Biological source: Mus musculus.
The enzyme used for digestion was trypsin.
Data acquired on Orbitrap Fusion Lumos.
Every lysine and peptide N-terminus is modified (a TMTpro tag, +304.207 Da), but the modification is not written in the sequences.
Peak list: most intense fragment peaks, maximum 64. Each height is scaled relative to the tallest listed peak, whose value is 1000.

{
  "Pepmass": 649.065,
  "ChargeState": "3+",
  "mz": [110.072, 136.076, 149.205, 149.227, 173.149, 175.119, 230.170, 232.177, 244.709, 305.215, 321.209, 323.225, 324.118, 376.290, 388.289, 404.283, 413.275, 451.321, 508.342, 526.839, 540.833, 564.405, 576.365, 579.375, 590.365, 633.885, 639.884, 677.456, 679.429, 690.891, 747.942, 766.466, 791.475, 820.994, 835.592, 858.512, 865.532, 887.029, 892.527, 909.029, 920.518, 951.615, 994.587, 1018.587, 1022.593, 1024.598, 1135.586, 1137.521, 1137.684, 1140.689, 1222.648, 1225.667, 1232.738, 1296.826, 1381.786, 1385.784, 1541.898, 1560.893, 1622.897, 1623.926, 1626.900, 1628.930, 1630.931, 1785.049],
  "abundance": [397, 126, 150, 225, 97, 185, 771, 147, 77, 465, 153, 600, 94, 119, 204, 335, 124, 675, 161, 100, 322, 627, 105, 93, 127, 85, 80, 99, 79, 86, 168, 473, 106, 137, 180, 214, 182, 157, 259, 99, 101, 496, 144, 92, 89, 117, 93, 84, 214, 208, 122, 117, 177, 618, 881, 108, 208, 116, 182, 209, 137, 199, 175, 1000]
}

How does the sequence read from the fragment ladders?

A precursor at m/z 649.065 with charge 3+ means a neutral mass of 1944.173 Da.

y series read C-terminus first; origin at water plus a proton (19.018):
y1 451.321: +432.303 = K(+304.21)
y2 564.405: +113.084 = L/I
y3 679.429: +115.024 = D
y4 766.466: +87.037 = S
y5 865.532: +99.066 = V
y6 994.587: +129.055 = E
y8 1541.898: +547.311 = maybe D + K(+304.21); order not shown
Mass difference, last y ion to MH+: 403.28 = V with the terminal +304.21

b ions: N-terminus first, starting mass one proton (1.007):
b1 404.283: +403.276 = V with the terminal +304.21
b3 951.615: +547.332 = maybe D + K(+304.21); order not shown
b(n) 1381.786: +430.171 = a gap, not read here
Mass difference, last b ion to MH+ minus H2O: 545.38 = maybe K(+304.21) + L/I; order not shown

That gives V{547.332}EVSDLK; these steps do not settle the rest. Each L may be isoleucine.

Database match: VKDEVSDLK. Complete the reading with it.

547.332 Da is K[+304.2071]D, whose residues add up to 547.329.
Its calculated mass is 1944.171 Da, and the precursor gives 1944.173.

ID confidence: high
Ions assigned: 451.321 -> y1, 564.405 -> y2, 679.429 -> y3, 766.466 -> y4, 865.532 -> y5, 994.587 -> y6, 1541.898 -> y8, 404.283 -> b1, 951.615 -> b3, 540.833 -> b4^2, 590.365 -> b5^2, 633.885 -> b6^2, 1381.786 -> b7, 747.942 -> b8^2, 376.290 -> a1, 305.215 -> intact tag